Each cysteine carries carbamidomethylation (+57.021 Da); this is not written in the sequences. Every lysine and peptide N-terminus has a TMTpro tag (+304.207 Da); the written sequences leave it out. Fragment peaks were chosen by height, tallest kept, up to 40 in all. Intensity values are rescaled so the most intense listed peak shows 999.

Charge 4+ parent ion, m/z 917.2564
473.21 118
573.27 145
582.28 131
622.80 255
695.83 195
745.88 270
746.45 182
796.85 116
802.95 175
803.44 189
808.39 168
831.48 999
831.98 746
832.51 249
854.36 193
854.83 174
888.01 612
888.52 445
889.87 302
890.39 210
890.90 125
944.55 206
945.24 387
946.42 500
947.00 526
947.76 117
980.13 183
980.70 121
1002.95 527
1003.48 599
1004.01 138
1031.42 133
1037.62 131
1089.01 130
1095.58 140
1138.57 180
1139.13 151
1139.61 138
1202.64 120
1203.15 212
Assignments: 745.88 [y(10)²⁺], 802.95 [y(11)²⁺ +N], 831.48 [y(12)²⁺ +G], 888.01 [y(13)²⁺ +L], 944.55 [y(14)²⁺ +L], 980.13 [y(15)²⁺ +A], 1037.62 [y(16)²⁺ +D], 1095.58 [y(17)²⁺ +D], 1138.57 [y(18)²⁺ +S], 1203.15 [y(19)²⁺ +Q], 808.39 [b(4)], 473.21 [b(5)²⁺ +H], 582.28 [b(7)²⁺ +MS], 695.83 [b(9)²⁺ +VQ], 796.85 [b(11)²⁺ +SD], 854.36 [b(12)²⁺ +D], 889.87 [b(13)²⁺ +A], 946.42 [b(14)²⁺ +L], 1003.48 [b(15)²⁺ +L], 1031.42 [b(16)²⁺ +G], 1089.01 [b(17)²⁺ +N]
Interpretation: ENFLHMSVQSDDALLGNPVNFTVILKR (prob. 0.99)
Precursor mass error: +1.9 ppm; Explained intensity: 54%; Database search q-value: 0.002; Neutral mass: 3664.996 Da; Residues the ladder does not order: E1-L4, M6-S7, P18-R27

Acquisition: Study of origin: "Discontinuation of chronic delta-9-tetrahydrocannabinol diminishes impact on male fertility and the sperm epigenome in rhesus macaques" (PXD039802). The sample comes from Macaca mulatta. The sample: run type: fraction series; material: seminal fluid; mixed conditions: pre-THC, moderate THC, heavy THC and post-discontinuation samples plus pooled reference. Digestion of the proteins employed trypsin. The instrument in this experiment was Orbitrap Fusion. Fragment masses are of low resolution, good to about 0.5 m/z.